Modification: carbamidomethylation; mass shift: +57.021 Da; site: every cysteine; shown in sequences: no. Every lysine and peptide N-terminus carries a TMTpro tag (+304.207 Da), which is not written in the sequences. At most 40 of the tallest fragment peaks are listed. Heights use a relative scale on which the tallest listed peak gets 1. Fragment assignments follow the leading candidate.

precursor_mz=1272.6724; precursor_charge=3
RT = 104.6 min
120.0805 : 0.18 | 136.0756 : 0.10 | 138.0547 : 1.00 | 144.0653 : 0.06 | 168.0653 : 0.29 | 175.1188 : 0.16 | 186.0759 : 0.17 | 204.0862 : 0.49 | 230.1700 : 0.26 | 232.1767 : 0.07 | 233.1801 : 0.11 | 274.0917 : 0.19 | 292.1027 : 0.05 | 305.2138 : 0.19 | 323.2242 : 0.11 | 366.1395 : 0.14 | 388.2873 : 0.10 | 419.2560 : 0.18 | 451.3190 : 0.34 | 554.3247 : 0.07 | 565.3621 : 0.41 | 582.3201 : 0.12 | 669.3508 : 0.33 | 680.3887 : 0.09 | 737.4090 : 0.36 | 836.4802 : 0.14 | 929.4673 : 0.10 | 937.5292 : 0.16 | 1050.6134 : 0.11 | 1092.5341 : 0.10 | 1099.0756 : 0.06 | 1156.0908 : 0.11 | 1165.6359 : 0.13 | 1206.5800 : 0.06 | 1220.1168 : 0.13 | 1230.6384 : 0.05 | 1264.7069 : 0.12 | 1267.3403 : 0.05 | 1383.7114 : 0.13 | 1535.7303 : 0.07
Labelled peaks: 136.0756 immonium Y | 305.2138 cleaved tag | 419.2560 b1 | 451.3190 y1 | 554.3247 a2 | 565.3621 y2 | 582.3201 b2 | 669.3508 b3 | 680.3887 y3 | 737.4090 y4 | 836.4802 y5 | 929.4673 b5 | 937.5292 y6 | 1050.6134 y7 | 1092.5341 b6 | 1156.0908 b14^2+ | 1165.6359 y8 | 1206.5800 b7 | 1220.1168 b15^2+ | 1264.7069 y9 | 1383.7114 b18^2+ | 1535.7303 b10
Proposed peptide: NYSPYYNTIDDLKDQIVDLTVGN(deam)NK
Estimated confidence: 98%
Formula: C152[13C]21H270N34[15N]6O55; Theoretical neutral mass: 3815.0087 Da; Matched intensity: 50%; Cleavages seen: 18 of 24; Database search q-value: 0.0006; Protein match: Keratin, type I cytoskeletal 9 (KRT9, P35527); Order taken from the database: P4-Y5, T8-D10, D11-D14

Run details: Source organism: Homo sapiens. Protein cleavage by trypsin. MS/MS on Orbitrap Exploris 480, fragmentation by HCD.